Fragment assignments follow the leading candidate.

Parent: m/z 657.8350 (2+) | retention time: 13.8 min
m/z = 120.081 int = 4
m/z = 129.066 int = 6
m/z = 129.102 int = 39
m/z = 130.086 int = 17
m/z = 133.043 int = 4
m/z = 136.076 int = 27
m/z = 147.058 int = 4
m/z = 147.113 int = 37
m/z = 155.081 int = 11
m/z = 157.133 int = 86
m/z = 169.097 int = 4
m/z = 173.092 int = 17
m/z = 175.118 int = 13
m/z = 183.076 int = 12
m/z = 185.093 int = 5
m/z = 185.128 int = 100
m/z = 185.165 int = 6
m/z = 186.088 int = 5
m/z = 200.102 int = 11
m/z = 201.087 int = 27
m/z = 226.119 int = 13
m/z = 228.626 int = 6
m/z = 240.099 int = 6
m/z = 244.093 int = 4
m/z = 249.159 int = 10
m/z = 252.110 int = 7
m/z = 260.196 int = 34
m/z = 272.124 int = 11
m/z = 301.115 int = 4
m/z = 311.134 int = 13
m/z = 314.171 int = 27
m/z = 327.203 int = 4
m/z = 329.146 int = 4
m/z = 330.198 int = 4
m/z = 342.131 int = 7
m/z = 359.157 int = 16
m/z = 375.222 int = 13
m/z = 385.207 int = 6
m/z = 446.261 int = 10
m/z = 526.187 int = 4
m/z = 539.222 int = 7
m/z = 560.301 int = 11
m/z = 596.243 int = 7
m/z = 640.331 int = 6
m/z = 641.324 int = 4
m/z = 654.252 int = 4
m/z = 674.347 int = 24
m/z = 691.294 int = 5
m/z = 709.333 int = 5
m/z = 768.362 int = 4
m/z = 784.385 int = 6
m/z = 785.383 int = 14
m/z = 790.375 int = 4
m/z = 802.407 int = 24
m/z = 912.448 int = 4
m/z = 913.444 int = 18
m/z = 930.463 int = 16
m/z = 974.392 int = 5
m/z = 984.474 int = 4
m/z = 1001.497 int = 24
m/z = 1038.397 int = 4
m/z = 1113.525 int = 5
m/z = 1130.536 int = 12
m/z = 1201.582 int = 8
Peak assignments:
147.113: y1
260.196: y2
375.222: y3
446.261: y4
560.301: y5
674.347: y6
802.407: y7
930.463: y8
1001.497: y9
1130.536: y10
1201.582: y11
185.128: b2
314.171: b3
385.207: b4
641.324: b6
129.102: y1-H2O
130.086: y1-NH3
785.383: y7-NH3
912.448: y8-H2O
913.444: y8-NH3
984.474: y9-NH3
1113.525: y10-NH3
157.133: a2
173.092: internal-AE-CO
183.076: internal-AE-H2O
186.088: internal-NA
200.102: internal-AQ
201.087: internal-AE
272.124: internal-AEA
301.115: internal-NAD
311.134: internal-EAQ-H2O
329.146: internal-EAQ
Interpretation: LAEAQQNNADLK
ID confidence: very high, 99%
Close rivals: none in contention
Molecular formula: C54H91N17O21; Matched intensity: 74%; Cleavages seen: 11 of 11; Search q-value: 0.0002; Neutral mass: 1313.655 Da

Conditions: Cleaved with trypsin. Instrument: Q Exactive HF; fragmentation: HCD.